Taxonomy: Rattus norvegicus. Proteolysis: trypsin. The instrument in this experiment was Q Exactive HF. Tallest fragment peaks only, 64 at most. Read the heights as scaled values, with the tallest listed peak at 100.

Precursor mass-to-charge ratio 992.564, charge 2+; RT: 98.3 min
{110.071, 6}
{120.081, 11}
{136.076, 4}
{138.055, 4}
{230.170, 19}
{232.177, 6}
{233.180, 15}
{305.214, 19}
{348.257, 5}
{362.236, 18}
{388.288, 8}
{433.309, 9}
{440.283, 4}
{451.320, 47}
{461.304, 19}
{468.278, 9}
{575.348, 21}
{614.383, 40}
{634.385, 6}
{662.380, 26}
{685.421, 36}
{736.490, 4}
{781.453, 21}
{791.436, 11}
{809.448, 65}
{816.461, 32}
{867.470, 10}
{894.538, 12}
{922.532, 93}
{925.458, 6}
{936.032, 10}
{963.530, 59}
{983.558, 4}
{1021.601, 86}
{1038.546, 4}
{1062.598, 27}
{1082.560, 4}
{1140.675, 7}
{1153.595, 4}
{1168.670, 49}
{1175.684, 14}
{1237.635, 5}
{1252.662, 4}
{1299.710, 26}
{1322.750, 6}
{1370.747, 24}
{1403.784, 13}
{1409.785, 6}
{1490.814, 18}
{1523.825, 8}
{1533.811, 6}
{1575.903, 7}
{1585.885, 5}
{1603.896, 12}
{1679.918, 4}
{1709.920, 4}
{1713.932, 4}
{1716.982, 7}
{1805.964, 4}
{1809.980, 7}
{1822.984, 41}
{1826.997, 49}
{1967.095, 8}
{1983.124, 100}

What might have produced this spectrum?
(+304.21)-GVNSFLVFMAYK(+304.21) - 99%

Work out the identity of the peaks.
120.081,F immonium
136.076,Y immonium
305.214,whole tag
362.236,b1
433.309,a2
451.320,y1
461.304,b2
575.348,b3
614.383,y2
634.385,a4
662.380,b4
685.421,y3
781.453,a5
791.436,b5-H2O
809.448,b5
816.461,y4
894.538,a6
922.532,b6
963.530,y5
983.558,precursor-H2O^2
1021.601,b7
1062.598,y6
1140.675,a8
1168.670,b8
1175.684,y7
1299.710,b9
1322.750,y8
1370.747,b10
1409.785,y9
1523.825,y10
1533.811,b11